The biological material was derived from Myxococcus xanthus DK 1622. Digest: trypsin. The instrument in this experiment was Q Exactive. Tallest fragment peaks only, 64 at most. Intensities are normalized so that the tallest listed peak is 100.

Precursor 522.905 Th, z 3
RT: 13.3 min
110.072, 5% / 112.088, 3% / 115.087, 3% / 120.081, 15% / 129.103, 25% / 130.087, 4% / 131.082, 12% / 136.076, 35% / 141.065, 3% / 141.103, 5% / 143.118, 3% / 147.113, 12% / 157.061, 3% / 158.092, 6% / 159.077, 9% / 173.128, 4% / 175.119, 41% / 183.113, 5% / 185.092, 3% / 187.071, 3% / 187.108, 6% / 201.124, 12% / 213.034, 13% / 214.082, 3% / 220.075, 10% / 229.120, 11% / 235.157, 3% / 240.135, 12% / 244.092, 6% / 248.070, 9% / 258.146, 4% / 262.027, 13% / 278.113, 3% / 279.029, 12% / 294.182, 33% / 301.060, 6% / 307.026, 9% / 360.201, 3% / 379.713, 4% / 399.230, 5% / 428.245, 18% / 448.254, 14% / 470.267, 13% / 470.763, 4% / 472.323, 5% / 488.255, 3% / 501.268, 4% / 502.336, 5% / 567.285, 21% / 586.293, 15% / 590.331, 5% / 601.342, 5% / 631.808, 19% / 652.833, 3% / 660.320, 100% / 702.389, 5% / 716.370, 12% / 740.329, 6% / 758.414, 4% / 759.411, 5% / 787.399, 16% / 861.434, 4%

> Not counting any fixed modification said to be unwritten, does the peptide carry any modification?
Yes, this peptide has carbamidomethylation on C2.

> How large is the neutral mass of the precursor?
Neutral mass: 1565.693 Da; formula: (m/z − 1.00728) × 3.

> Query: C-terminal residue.
Arginine, symbol R.

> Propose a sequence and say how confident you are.
SC(cam)GEYDRLPANER 99%

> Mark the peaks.
112.088 imm R-NH3; 136.076 imm Y; 158.092 y1-NH3; 175.119 y1; 187.071 int. GE; 220.075 a2; 244.092 int. NE; 248.070 b2; 428.245 y7²⁺; 567.285 y9²⁺; 586.293 y5; 631.808 y10²⁺; 660.320 y11²⁺; 740.329 y12²⁺
Probable second peptide in the scan: GTVADLQGGAR, charge 2, m/z 522.77; its peaks: 159.077 b2; 258.146 b3; 360.201 y4; 488.255 y5; 601.342 y6; 716.370 y7; 787.399 y8